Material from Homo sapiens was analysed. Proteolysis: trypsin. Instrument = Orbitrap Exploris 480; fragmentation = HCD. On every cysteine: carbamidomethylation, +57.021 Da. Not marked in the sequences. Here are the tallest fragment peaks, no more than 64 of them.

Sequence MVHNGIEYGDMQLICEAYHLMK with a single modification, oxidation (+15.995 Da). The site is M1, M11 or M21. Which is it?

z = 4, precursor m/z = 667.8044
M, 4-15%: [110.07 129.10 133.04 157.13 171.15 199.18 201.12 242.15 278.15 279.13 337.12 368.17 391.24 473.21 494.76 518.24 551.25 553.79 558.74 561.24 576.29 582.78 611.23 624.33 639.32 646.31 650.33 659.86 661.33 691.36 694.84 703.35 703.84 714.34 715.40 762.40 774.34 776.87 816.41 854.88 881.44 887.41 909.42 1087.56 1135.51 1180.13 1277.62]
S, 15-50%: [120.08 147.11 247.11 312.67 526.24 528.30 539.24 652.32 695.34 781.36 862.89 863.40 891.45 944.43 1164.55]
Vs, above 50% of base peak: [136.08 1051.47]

Take b6 at 652.32, b7 at 781.36 and b8 at 944.43: this evidence fits M11 and not M1. With the modification on M11 there is a fit to y7 at 891.45, y8 at 1051.47 and y9 at 1164.55; with it on M21 there is not. Site assignment: M11 (MVHNGIEYGDM[Oxidation]QLICEAYHLMK).

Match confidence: 0.99
Fragment assignments:
ion	m/z
Imm-Y	136.08
y8	1051.47
b7	781.36
b6	652.32
b8	944.43
y9	1164.55
y7	891.45
y8++	526.24
y1	147.11
b5	539.24
y4	528.30
y14++	862.89
y6	762.40
y5	691.36
Imm-H	110.07
y2	278.15
y10	1277.62
y11++	703.35
Imm-C(cam)	133.04
b3	368.17
y1-H2O	129.10
y9++	582.78
y12++	776.87
y3	391.24
y12+++	518.24
b10++	558.74
y11-NH3++	694.84
y10++	639.32
int QL	242.15